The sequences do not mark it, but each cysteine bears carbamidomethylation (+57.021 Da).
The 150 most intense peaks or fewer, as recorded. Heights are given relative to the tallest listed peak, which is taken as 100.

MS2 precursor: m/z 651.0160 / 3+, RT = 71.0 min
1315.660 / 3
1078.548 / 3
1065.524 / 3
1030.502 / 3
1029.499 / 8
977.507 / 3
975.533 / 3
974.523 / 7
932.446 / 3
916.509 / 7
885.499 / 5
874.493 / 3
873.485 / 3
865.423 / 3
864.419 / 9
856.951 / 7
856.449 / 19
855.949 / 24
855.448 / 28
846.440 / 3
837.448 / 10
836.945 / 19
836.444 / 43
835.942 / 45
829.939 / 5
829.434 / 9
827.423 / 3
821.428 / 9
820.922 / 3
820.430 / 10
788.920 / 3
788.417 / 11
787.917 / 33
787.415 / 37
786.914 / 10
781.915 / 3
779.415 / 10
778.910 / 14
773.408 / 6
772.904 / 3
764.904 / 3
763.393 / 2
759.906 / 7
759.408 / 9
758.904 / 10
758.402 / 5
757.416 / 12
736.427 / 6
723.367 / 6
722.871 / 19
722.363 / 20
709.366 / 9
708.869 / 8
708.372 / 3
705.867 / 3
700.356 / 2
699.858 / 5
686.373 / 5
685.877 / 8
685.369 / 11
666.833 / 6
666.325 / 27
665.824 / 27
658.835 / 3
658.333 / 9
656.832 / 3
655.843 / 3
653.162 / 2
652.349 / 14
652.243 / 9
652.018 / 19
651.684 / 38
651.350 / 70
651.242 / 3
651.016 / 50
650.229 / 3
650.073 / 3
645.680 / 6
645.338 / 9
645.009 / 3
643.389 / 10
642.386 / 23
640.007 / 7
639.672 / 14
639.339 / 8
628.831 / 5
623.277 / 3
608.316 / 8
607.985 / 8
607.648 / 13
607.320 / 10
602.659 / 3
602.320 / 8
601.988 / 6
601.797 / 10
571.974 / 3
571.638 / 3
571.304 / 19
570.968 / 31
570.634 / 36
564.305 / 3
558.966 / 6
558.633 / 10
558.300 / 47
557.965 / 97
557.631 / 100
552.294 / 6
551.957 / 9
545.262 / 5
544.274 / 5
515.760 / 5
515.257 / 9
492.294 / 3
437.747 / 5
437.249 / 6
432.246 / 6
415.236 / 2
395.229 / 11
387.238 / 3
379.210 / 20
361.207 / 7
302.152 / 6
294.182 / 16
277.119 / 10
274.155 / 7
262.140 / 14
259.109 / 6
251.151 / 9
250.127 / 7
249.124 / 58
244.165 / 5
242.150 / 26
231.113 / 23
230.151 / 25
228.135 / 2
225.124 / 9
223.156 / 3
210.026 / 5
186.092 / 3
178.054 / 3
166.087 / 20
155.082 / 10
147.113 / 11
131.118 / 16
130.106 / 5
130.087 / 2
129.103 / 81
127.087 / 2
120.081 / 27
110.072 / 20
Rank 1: LQHLENELTHDIITKF (prob. 99%)
PTMs: none
Chemical formula: C88H139N23O27
Precursor error: +2.6 ppm
Cleavages seen: 12 of 15
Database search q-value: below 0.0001
Source protein: Alpha-1-antitrypsin (SERPINA1, P01009)
Residues: 284-299
Observed mass: 1950.026 Da
Cleavage: one end was not made by the enzyme
Peak annotations: 110.072 = immonium H | 120.081 = immonium F | 166.087 = y1 | 225.124 = b2-NH3 | 242.150 = b2 | 294.182 = y2 | 379.210 = b3 | 395.229 = y3 | 437.249 = y7++ | 437.747 = y7++ 13C | 492.294 = b4 | 570.634 = y14+++ | 570.968 = y14+++ 13C | 571.304 = y14+++ 13C2 | 571.638 = y14+++ 13C3 | 645.009 = precursor-H2O+++ | 645.338 = precursor-NH3+++ | 651.016 = precursor+++ | 651.350 = precursor+++ 13C | 651.684 = precursor+++ 13C2 | 652.018 = precursor+++ 13C3 | 665.824 = b11++ | 666.325 = b11++ 13C | 722.363 = b12++ | 722.871 = b12++ 13C | 723.367 = b12++ 13C2 | 736.427 = y6 | 778.910 = b13++ | 779.415 = b13++ 13C | 786.914 = y13++ | 820.430 = b14-H2O++ | 829.434 = b14++ | 829.939 = b14++ 13C | 846.440 = y14-H2O++ | 855.448 = y14++ | 855.949 = y14++ 13C | 856.449 = y14++ 13C2 | 856.951 = y14++ 13C3 | 864.419 = b7 | 865.423 = b7 13C | 873.485 = y7 | 874.493 = y7 13C | 974.523 = y8 | 975.533 = y8 13C | 977.507 = b8 | 1078.548 = b9

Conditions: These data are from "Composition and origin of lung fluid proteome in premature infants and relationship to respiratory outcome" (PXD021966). Sample organism: Homo sapiens. The sample: material: tracheal aspirate; clinical group: intubated premature infant with lung injury. Cleaved with trypsin. Instrument: Q Exactive; fragmentation: HCD.